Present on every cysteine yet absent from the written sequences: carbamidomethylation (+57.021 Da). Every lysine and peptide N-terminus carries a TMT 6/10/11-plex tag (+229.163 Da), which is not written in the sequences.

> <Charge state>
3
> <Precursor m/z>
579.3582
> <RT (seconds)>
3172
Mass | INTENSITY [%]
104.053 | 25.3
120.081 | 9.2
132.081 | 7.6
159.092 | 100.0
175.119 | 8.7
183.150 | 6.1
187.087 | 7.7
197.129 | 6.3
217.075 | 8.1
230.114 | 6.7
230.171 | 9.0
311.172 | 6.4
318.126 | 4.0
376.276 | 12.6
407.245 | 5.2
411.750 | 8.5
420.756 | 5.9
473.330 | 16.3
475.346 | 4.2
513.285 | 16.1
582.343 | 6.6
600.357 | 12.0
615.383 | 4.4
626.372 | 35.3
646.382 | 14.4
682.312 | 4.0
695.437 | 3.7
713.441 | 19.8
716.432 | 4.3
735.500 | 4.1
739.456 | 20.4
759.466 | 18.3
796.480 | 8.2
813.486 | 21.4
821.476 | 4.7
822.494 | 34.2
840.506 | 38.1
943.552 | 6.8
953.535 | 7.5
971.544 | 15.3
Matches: {"PSVSLPLPTVLLDR": 0.90}
Mods: only the fixed ones
Formula: C77[13C]4H139N18[15N]O22
Mass error: +4.7 ppm
Share of listed intensity explained: 17%
Backbone bonds with an ion: 6 of 13
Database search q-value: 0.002
Fragment ions: 175.119: y1, 615.383: y5, 716.432: y6, 813.486: y7, 407.245: y7²⁺, 600.357: b4, 713.441: b5, 582.343: b4-H2O, 695.437: b5-H2O, 230.171: intact tag

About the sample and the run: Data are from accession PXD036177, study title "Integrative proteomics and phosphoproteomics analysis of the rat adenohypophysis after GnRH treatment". The sample was sourced from Rattus norvegicus. The sample: material: adenohypophysis; multiplexed conditions: negative control and GnRH (gonadorelin) treated. Proteolytic enzyme: trypsin. Run on Q Exactive HF, fragmented with HCD.